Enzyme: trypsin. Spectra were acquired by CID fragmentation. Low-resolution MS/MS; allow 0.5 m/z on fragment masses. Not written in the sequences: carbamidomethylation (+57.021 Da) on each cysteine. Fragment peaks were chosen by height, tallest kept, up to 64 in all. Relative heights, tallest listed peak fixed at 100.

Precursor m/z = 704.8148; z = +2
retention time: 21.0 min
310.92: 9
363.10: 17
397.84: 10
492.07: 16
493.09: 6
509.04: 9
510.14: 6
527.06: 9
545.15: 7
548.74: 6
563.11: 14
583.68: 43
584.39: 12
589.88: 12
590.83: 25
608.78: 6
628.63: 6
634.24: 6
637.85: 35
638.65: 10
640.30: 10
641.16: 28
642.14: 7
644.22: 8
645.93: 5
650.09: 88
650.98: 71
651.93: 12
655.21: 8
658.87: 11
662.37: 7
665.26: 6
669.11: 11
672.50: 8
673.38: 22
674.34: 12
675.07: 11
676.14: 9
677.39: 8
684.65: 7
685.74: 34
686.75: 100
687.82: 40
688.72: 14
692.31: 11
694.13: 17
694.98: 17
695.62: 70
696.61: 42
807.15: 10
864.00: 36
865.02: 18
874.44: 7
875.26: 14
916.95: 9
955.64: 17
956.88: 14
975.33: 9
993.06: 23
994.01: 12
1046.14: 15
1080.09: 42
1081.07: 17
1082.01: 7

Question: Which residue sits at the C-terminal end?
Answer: Arginine, R.

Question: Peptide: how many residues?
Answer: Number of residues: 14.

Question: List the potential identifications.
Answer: GATVSEGDEAETSR
Confidence: near certain
Competing matches: none found

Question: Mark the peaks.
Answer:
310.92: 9 b4-18
363.10: 17 y3
397.84: 10 b5-18
492.07: 16 y4
493.09: 6 y4 isotope
509.04: 9 ?
510.14: 6 ?
527.06: 9 b6-18
545.15: 7 ?
548.74: 6 ?
563.11: 14 y5
583.68: 43 ?
584.39: 12 ?
589.88: 12 ?
590.83: 25 ?
608.78: 6 ?
628.63: 6 ?
634.24: 6 ?
637.85: 35 ?
638.65: 10 ?
640.30: 10 ?
641.16: 28 ?
642.14: 7 ?
644.22: 8 ?
645.93: 5 ?
650.09: 88 ?
650.98: 71 ?
651.93: 12 ?
655.21: 8 ?
658.87: 11 ?
662.37: 7 ?
665.26: 6 ?
669.11: 11 ?
672.50: 8 ?
673.38: 22 ?
674.34: 12 ?
675.07: 11 y6-17
676.14: 9 ?
677.39: 8 ?
684.65: 7 ?
685.74: 34 ?
686.75: 100 ?
687.82: 40 ?
688.72: 14 ?
692.31: 11 y6
694.13: 17 ?
694.98: 17 ?
695.62: 70 parent-18^2+
696.61: 42 ?
807.15: 10 y7
864.00: 36 y8
865.02: 18 y8 isotope
874.44: 7 ?
875.26: 14 ?
916.95: 9 b10
955.64: 17 ?
956.88: 14 ?
975.33: 9 ?
993.06: 23 y9
994.01: 12 y9 isotope
1046.14: 15 b11
1080.09: 42 y10
1081.07: 17 y10 isotope
1082.01: 7 ?

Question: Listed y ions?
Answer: y3, y4, y5, y6, y7, y8, y9 and y10.

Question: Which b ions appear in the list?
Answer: b10 and b11.